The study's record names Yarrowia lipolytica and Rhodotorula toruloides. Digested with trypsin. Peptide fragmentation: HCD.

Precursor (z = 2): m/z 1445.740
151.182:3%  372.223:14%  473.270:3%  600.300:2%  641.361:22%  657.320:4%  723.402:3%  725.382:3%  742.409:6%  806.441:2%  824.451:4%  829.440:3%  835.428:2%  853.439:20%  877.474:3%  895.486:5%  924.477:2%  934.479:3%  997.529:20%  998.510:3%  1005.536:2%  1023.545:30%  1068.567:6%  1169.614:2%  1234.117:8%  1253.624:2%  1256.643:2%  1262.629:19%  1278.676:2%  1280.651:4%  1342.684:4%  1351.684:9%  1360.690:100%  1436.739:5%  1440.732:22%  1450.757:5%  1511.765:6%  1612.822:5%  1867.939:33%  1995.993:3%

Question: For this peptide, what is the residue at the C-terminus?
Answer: K, lysine.

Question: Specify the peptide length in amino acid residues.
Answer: 31 residues.

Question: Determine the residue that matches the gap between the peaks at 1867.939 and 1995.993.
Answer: Difference 128.054, in line with glutamine (Q) (residue mass 128.059).

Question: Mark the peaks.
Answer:
y3	372.22
y4	473.27
y6	641.36
y7	742.41
y8	829.44
y10	997.53
y11	1068.57
y12	1169.61
y13	1256.64
y15	1440.73
y16	1511.77
y17	1612.82
y20	1867.94
y20²⁺	934.48
y21	1995.99
y21²⁺	998.51
y26²⁺	1234.12
y27²⁺	1262.63
y29²⁺	1360.69
b8	723.40
b9	824.45
b10	895.49
b11	1023.55
b14	1278.68
b16	1450.76
y7-NH3	725.38
y27-H2O²⁺	1253.62
y29-H2O²⁺	1351.68
b9-H2O	806.44
b10-H2O	877.47
b11-H2O	1005.54
precursor-H2O²⁺	1436.74
int(PTTTAQ)	600.30

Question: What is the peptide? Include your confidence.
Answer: AVPVGPTTTAQPGTTAPSSTAPASTPATPQK (99%)

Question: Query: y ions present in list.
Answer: y3, y4, y6, y7, y8, y10, y11, y12, y13, y15, y16, y17, y20, y21, y26, y27 and y29.

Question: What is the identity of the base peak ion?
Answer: The peak at m/z 1360.690 comes from y29²⁺, that is, the last 29 residues (PVGPTTTAQPGTTAPSSTAPASTPATPQK), charge 2+.

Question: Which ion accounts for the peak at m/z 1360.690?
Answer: At m/z 1360.690: y29²⁺, corresponding to the last 29 residues (PVGPTTTAQPGTTAPSSTAPASTPATPQK), charge 2+.